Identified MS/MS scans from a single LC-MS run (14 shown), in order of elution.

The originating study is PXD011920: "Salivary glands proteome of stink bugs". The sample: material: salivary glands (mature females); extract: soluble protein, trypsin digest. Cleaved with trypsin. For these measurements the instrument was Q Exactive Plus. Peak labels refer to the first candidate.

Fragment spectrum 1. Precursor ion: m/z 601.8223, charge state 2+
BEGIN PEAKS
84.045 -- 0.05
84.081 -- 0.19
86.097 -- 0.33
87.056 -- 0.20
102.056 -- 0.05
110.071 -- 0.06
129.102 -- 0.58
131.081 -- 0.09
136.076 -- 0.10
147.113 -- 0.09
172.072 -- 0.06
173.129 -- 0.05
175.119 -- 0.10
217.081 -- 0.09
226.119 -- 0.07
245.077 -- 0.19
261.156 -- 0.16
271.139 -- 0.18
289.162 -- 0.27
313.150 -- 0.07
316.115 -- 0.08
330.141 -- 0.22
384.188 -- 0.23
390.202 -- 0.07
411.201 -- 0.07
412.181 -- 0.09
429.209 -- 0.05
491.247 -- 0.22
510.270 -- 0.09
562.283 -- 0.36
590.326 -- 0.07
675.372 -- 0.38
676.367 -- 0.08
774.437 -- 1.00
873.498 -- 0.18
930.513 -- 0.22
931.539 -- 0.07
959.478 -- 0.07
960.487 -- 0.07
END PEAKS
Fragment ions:
mz,ion
147.113,y1 +K
261.156,y2 +N
390.202,y3 +E
491.247,y4 +T
562.283,y5 +A
675.372,y6 +L
774.437,y7 +V
873.498,y8 +V
330.141,b4
429.209,b5 +V
129.102,y1-H2O
411.201,b5-H2O
412.181,b5-NH3
510.270,b6-H2O
131.081,a2
172.072,int NG
271.139,int NGV
84.045,immonium E-H2O
84.081,immonium K-NH3
86.097,immonium L/I
87.056,immonium N
102.056,immonium E
Peptide candidates:
1. ASNGVVLATENK (confidence 90%)
2. ASNGVVIATENK (confidence 5%)

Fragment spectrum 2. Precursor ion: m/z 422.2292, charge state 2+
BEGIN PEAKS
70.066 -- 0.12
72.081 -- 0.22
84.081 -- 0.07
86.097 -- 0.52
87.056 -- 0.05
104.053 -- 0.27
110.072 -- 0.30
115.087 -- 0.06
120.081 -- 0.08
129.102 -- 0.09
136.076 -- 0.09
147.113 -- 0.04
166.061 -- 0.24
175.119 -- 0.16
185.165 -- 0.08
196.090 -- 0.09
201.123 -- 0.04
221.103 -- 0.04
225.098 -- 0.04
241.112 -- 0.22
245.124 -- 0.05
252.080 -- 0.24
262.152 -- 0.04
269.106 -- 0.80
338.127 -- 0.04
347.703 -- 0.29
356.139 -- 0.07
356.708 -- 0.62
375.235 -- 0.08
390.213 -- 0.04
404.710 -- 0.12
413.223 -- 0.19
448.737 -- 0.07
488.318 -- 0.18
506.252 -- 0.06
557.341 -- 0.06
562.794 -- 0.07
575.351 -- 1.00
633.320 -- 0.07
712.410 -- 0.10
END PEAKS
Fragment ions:
mz,ion
175.119,y1 +R
262.152,y2 +S
375.235,y3 +L
488.318,y4 +L
575.351,y5 +S
712.410,y6 +H
356.708,y6²⁺
269.106,b2 +MH
356.139,b3 +S
245.124,y2-NH3
557.341,y5-H2O
347.703,y6-H2O²⁺
338.127,b3-H2O
241.112,a2
413.223,p-H2O²⁺
201.123,int SL
225.098,int HS
86.097,immonium L/I
104.053,immonium M
110.072,immonium H
Peptide candidates:
1. MHSLLSR (confidence 99%)

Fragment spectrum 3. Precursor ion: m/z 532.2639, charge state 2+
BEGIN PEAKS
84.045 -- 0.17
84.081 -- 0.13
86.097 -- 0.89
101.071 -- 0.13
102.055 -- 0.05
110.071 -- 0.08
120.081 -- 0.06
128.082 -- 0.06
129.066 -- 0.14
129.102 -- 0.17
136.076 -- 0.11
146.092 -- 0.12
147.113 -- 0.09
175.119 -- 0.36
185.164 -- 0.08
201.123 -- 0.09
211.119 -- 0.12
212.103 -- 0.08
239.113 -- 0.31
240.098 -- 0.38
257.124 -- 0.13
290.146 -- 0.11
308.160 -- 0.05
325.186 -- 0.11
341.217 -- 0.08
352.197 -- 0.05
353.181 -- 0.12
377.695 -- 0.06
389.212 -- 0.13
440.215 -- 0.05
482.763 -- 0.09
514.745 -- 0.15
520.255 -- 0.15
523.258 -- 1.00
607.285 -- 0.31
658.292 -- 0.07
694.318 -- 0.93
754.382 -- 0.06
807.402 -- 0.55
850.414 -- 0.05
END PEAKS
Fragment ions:
mz,ion
175.119,y1 +R
290.146,y2 +D
389.212,y3 +V
520.255,y4 +M
607.285,y5 +S
694.318,y6 +S
807.402,y7 +I
257.124,b2 +QQ
239.113,b2-H2O
240.098,b2-NH3
352.197,b3-H2O
353.181,b3-NH3
440.215,b4-NH3
658.292,b6-NH3
101.071,a1
523.258,p-H2O²⁺
201.123,int IS
84.045,immonium Q-NH3
86.097,immonium L/I
Peptide candidates:
1. QQISSMVDR (confidence 99%)

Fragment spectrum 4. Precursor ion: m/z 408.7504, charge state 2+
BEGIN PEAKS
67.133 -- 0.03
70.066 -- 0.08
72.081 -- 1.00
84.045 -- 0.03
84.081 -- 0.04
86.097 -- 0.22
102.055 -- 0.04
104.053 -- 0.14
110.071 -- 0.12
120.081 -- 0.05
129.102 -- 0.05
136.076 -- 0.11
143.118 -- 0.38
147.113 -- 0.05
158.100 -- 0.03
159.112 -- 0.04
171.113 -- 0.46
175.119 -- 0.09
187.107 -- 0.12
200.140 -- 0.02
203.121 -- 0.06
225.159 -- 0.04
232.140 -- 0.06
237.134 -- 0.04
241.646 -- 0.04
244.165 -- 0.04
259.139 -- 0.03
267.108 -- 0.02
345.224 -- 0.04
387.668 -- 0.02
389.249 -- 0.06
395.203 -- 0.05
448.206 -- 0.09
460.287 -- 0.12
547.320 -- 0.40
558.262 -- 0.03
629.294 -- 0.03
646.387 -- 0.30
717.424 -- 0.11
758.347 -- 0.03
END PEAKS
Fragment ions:
mz,ion
175.119,y1 +R
389.249,y3 +LT
460.287,y4 +A
547.320,y5 +S
646.387,y6 +V
717.424,y7 +A
171.113,b2 +VA
259.139,y2-NH3
143.118,a2
159.112,int VS-CO
187.107,int VS
72.081,immonium V
86.097,immonium L/I
Peptide candidates:
1. VAVSALTR (confidence 99%)

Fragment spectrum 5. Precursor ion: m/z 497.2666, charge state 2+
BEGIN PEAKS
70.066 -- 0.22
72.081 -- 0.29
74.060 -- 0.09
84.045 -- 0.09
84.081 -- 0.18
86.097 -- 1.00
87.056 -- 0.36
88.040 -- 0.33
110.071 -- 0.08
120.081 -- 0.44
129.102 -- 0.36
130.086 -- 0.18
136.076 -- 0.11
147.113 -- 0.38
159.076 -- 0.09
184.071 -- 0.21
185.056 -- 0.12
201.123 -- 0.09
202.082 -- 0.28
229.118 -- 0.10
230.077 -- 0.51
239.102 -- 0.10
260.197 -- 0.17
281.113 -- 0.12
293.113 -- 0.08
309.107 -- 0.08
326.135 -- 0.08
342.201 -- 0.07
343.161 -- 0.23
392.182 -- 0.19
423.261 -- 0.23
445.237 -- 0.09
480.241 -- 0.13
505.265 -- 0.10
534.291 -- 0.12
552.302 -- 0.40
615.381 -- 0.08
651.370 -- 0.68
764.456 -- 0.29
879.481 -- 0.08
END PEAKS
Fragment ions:
mz,ion
147.113,y1 +K
260.197,y2 +I
423.261,y3 +Y
552.302,y4 +E
651.370,y5 +V
764.456,y6 +L
879.481,y7 +D
230.077,b2 +ND
343.161,b3 +L
129.102,y1-H2O
130.086,y1-NH3
534.291,y4-H2O
326.135,b3-NH3
87.056,a1
202.082,a2
201.123,int DL-CO
229.118,int DL
293.113,int EY
342.201,int LVE
392.182,int VEY
505.265,int LVEY
72.081,immonium V
84.045,immonium E-H2O
84.081,immonium K-NH3
86.097,immonium L/I
88.040,immonium D
136.076,immonium Y
Peptide candidates:
1. NDLVEYIK (confidence 99%)

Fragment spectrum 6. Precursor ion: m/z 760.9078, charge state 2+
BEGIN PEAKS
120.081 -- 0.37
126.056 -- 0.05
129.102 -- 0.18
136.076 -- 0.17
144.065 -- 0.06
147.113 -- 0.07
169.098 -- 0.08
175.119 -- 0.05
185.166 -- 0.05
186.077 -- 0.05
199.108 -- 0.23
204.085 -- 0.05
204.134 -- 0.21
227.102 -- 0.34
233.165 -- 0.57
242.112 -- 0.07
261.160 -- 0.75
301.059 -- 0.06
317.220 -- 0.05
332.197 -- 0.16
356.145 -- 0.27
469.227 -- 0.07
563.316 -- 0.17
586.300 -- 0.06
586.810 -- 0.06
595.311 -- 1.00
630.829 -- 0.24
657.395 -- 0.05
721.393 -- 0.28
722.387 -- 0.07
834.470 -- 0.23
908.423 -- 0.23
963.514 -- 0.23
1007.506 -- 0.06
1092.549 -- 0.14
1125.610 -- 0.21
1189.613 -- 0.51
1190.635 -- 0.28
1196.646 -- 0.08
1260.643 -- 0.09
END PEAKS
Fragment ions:
mz,ion
147.113,y1 +K
204.134,y2 +G
317.220,y3 +L
563.316,y5 +M(ox)V
721.393,y7 +SA
834.470,y8 +I
963.514,y9 +E
1092.549,y10 +E
1189.613,y11 +P
595.311,y11²⁺
1260.643,y12 +A
630.829,y12²⁺
261.160,b2 +LF
332.197,b3 +A
129.102,y1-H2O
657.395,y7-CH4SO
1125.610,y11-CH4SO
586.300,y11-H2O²⁺
1196.646,y12-CH4SO
233.165,a2
169.098,int AP
199.108,int PE-CO
227.102,int PE
356.145,int PEE
469.227,int PEEI
120.081,immonium F
Peptide candidates:
1. LFAPEEISAM(ox)VLGK (confidence 99%)

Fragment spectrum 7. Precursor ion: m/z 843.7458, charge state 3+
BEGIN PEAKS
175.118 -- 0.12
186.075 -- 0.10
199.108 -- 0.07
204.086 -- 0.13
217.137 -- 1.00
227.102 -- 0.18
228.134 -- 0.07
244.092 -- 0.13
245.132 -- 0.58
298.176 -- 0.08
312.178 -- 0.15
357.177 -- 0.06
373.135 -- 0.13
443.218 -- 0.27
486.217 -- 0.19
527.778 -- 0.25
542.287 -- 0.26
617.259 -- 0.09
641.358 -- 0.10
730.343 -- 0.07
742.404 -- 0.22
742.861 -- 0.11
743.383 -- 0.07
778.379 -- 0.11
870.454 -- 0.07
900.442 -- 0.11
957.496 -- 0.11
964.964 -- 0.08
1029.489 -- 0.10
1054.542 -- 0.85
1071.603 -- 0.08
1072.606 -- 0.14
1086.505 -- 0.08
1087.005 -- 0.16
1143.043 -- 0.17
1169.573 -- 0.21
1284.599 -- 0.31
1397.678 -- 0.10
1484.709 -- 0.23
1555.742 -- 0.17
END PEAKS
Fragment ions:
mz,ion
175.118,y1 +R
312.178,y2 +H
443.218,y3 +M
542.287,y4 +V
641.358,y5 +V
742.404,y6 +T
870.454,y7 +Q
957.496,y8 +S
1054.542,y9 +P
527.778,y9²⁺
1169.573,y10 +D
1284.599,y11 +D
1397.678,y12 +L
1484.709,y13 +S
742.861,y13²⁺
1555.742,y14 +A
778.379,y14²⁺
900.442,y16²⁺ +LM
964.964,y17²⁺ +E
1029.489,y18²⁺ +E
1086.505,y19²⁺ +N
1143.043,y20²⁺ +I
245.132,b2 +MI
730.343,b6
217.137,a2
228.134,int IN
244.092,int NE
357.177,int INE
373.135,int NEE
486.217,int INEE
1087.005,y19²⁺ 13C
Peptide candidates:
1. MIINEELMASLDDPSQTVVMHR (confidence 99%)

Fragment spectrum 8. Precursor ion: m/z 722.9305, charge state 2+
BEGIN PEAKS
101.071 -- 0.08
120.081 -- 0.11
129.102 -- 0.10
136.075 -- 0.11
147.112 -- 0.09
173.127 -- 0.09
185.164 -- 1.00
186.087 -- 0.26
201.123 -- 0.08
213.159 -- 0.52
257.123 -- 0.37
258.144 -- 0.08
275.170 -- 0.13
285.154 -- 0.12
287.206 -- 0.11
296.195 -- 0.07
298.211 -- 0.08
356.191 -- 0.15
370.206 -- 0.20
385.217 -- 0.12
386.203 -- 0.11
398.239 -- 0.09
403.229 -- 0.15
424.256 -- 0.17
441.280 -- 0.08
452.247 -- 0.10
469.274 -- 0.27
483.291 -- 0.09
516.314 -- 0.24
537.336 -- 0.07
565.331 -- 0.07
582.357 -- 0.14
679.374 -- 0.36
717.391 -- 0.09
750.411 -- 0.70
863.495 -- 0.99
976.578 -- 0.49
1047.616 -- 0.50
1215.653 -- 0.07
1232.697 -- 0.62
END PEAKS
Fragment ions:
mz,ion
147.112,y1 +K
275.170,y2 +Q
403.229,y3 +Q
516.314,y4 +L
679.374,y5 +Y
750.411,y6 +A
863.495,y7 +I
976.578,y8 +I
1047.616,y9 +A
1232.697,y11 +GQ
213.159,b2 +LV
398.239,b4 +GQ
469.274,b5 +A
582.357,b6 +I
129.102,y1-H2O
258.144,y2-NH3
385.217,y3-H2O
386.203,y3-NH3
452.247,b5-NH3
565.331,b6-NH3
185.164,a2
441.280,a5
186.087,int GQ
257.123,int QQ
285.154,int VGQ
298.211,int AII
356.191,int VGQA
370.206,int LQQ
101.071,immonium Q
136.075,immonium Y
Peptide candidates:
1. LVGQAIIAYLQQK (confidence 99%)

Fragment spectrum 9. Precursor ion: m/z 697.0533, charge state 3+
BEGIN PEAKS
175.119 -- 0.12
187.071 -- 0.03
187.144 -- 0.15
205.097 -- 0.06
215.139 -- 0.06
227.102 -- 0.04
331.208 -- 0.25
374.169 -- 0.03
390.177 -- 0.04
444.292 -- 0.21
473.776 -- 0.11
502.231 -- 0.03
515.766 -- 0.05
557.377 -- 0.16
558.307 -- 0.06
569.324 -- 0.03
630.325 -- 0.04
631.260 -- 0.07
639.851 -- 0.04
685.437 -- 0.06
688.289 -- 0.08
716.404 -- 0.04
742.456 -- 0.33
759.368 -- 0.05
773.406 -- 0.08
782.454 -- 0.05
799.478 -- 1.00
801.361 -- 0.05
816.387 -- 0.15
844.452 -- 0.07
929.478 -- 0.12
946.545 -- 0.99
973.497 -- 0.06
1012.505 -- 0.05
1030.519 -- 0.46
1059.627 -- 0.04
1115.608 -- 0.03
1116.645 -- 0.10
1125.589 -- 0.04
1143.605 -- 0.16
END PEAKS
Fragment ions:
mz,ion
175.119,y1 +R
331.208,y3 +GV
444.292,y4 +L
557.377,y5 +L
685.437,y6 +Q
742.456,y7 +G
799.478,y8 +G
946.545,y9 +F
473.776,y9²⁺
1059.627,y10 +I
1116.645,y11 +G
215.139,b2 +TL
569.324,b5 +KPE
844.452,b8 +FGA
973.497,b9 +E
1030.519,b10 +G
515.766,b10²⁺
1143.605,b11 +I
782.454,y8-NH3
1012.505,b10-H2O
1125.589,b11-H2O
187.144,a2
1115.608,a11
187.071,int EG
205.097,int FG
227.102,int PE
374.169,int PEF
390.177,int FGGQ
502.231,int PEFGA
Peptide candidates:
1. TLKPEFGAEGIFGGQLLGVR (confidence 99%)

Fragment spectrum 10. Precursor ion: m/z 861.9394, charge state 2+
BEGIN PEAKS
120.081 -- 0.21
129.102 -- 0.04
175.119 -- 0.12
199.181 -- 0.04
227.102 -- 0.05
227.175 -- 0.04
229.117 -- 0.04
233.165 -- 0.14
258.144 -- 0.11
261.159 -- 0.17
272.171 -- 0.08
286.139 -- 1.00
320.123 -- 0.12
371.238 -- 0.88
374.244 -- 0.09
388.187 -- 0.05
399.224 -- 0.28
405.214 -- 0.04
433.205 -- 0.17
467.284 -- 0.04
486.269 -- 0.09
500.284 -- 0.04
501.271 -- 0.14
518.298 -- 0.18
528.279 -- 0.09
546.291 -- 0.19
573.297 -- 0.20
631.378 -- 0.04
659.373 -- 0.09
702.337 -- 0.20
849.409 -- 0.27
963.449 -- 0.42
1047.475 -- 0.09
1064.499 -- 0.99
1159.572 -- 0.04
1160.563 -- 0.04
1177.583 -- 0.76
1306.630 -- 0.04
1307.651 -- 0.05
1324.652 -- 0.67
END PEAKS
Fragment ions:
mz,ion
175.119,y1 +R
371.238,y3 +PV
486.269,y4 +D
573.297,y5 +S
702.337,y6 +E
849.409,y7 +F
963.449,y8 +N
1064.499,y9 +T
1177.583,y10 +L
1324.652,y11 +F
286.139,b3 +GDL
399.224,b4 +L
546.291,b5 +F
659.373,b6 +L
1047.475,y9-NH3
1159.572,y10-H2O
1160.563,y10-NH3
1306.630,y11-H2O
528.279,b5-H2O
258.144,a3
518.298,a5
631.378,a6
199.181,int LL-CO
227.175,int LL
229.117,int DL
233.165,int LF-CO
261.159,int LF
374.244,int LLF
120.081,immonium F
Peptide candidates:
1. GDLLFLTNFESDPVR (confidence 99%)

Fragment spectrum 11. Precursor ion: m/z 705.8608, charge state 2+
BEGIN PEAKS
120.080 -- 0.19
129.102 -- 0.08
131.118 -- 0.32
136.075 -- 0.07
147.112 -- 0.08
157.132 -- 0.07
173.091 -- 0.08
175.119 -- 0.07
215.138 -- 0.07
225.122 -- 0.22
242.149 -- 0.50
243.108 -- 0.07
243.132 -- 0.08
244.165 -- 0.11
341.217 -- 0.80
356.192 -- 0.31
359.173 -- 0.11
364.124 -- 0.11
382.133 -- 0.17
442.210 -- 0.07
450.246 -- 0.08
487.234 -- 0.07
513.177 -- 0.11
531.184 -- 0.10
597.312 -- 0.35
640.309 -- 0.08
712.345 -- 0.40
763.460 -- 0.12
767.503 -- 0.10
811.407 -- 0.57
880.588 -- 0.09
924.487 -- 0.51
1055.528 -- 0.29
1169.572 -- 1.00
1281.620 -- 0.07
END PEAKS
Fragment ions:
mz,ion
175.119,y1 +R
450.246,y3 +FQ
597.312,y4 +F
712.345,y5 +D
811.407,y6 +V
924.487,y7 +L
1055.528,y8 +M
1169.572,y9 +N
242.149,b2 +IQ
356.192,b3 +N
487.234,b4 +M
640.309,y10-H2O²⁺
225.122,b2-NH3
243.108,int QN
359.173,int NML
120.080,immonium F
Peptide candidates:
1. IQNMLVDFFQR (confidence 99%)

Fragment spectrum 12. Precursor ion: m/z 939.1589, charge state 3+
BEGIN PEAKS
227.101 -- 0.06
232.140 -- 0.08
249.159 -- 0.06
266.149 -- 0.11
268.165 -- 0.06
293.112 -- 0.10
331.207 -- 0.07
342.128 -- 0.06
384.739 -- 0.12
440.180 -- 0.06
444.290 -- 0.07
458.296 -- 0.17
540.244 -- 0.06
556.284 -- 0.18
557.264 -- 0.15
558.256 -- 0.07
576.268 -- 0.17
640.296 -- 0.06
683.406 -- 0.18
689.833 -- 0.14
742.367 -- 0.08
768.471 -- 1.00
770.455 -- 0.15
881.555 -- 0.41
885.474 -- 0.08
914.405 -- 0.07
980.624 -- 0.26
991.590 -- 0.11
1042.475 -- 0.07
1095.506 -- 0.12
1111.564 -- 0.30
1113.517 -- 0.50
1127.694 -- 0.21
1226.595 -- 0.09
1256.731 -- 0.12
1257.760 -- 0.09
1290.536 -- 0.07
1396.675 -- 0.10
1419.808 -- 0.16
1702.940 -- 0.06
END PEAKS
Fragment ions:
mz,ion
232.140,y2 +GR
331.207,y3 +V
444.290,y4 +I
768.471,y7 +PQV
384.739,y7²⁺
881.555,y8 +L
980.624,y9 +V
1127.694,y10 +F
1256.731,y11 +E
1419.808,y12 +Y
1702.940,y15 +PSV
558.256,b7
742.367,b9 +LA
914.405,b11 +GD
1042.475,b12 +Q
1113.517,b13 +A
1396.675,b16 +PSV
540.244,b7-H2O
1095.506,b13-H2O
293.112,int YE
440.180,int YEF
576.268,int PSVYE
Peptide candidates:
1. TPAGGSSLAGDQAPSVYEFVLPQVIVGR (confidence 99%)

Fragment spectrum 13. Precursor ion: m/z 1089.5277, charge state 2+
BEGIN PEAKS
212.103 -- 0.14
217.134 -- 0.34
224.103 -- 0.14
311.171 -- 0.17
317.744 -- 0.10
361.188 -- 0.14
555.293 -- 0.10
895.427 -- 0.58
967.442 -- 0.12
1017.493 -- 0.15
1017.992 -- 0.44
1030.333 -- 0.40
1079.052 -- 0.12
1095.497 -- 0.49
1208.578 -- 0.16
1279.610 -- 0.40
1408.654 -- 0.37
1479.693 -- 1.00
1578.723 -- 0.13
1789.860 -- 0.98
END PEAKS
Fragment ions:
mz,ion
967.442,y7
1095.497,y8 +Q
1208.578,y9 +I
1279.610,y10 +A
1408.654,y11 +E
1479.693,y12 +A
1789.860,y15 +PNV
895.427,y15²⁺
1017.493,y17²⁺ +PF
224.103,b3-H2O
212.103,int PN
311.171,int PNV
555.293,int PFPNV
Peptide candidates:
1. GSPFPNVAEAIQEELEEYR (confidence 90%)

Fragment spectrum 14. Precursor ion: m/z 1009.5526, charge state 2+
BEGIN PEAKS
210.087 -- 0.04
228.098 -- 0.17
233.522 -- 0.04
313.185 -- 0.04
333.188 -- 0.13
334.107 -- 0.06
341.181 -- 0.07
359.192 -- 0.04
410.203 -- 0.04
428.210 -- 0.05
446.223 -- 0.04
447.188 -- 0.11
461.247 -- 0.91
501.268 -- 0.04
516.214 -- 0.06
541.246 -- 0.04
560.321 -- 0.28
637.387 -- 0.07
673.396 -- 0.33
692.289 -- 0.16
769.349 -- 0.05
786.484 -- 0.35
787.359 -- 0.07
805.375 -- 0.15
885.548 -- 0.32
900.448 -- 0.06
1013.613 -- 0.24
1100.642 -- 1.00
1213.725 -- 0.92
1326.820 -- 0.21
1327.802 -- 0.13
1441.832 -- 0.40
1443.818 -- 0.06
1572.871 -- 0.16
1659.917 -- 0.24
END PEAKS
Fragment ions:
mz,ion
333.188,y3 +GTR
461.247,y5 +GA
560.321,y6 +V
673.396,y7 +L
786.484,y8 +I
885.548,y9 +V
1013.613,y10 +Q
1100.642,y11 +S
1213.725,y12 +I
1326.820,y13 +I
1441.832,y14 +D
1572.871,y15 +M
1659.917,y16 +S
359.192,b4
446.223,b5 +S
692.289,b7 +MD
805.375,b8 +I
228.098,b3-H2O
341.181,b4-H2O
428.210,b5-H2O
787.359,b8-H2O
900.448,b9-H2O
334.107,int SMD
447.188,int LSMD
Peptide candidates:
1. ASSLSMDIISQVILVGAGTR (confidence 99%)